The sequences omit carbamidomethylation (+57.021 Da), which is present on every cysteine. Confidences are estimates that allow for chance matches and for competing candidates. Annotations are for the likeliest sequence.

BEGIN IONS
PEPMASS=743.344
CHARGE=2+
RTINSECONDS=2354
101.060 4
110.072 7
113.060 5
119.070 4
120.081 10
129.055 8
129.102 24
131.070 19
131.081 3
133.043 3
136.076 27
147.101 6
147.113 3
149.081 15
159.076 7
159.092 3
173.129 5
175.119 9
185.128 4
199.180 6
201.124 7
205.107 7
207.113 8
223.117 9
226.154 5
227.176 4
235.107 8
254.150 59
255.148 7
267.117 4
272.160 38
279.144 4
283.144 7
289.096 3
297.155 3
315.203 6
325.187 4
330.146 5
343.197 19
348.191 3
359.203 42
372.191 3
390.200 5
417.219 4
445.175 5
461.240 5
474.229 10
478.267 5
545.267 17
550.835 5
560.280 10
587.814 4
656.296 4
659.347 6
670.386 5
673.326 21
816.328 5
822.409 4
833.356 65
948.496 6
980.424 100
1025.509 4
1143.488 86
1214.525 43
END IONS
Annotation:
175.119  y1
359.203  y3
474.229  y4
545.267  y5
673.326  y6
833.356  y7
980.424  y8
1143.488  y9
159.076  b2
272.160  b3
343.197  b4
255.148  y2-17
656.296  y6-17
816.328  y7-17
254.150  b3-18
325.187  b4-18
131.081  a2
315.203  a4
173.129  int(SL-28)
185.128  int(LA)
201.124  int(SL)
207.113  int(AY-28)
235.107  int(AY)
289.096  int(CQ)
348.191  int(LAY)
120.081  F immonium
133.043  C(cam) immonium
136.076  Y immonium
Top hit: ASLAYFCQADSPR
ID confidence: 99%
Molecular formula: C64H96N18O21S
Bond coverage: 10 of 12
From protein: Thioredoxin domain-containing protein 16 (TXNDC16, Q9P2K2)
Location: 45-57
Protein's organism: Homo sapiens
Neutral mass: 1484.673 Da
Residues whose order the peaks leave open: A1-S2, S11-P12

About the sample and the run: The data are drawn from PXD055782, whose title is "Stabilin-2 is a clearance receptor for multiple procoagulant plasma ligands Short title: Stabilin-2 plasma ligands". Species of origin: Homo sapiens. Experimental condition: material: cultured cells incubated with human plasma; treatment: human plasma and biotin (TurboID proximity labeling); extract: streptavidin pull-down of biotinylated proteins. Digestion of the proteins employed trypsin. Instrument and fragmentation method: Q Exactive, HCD.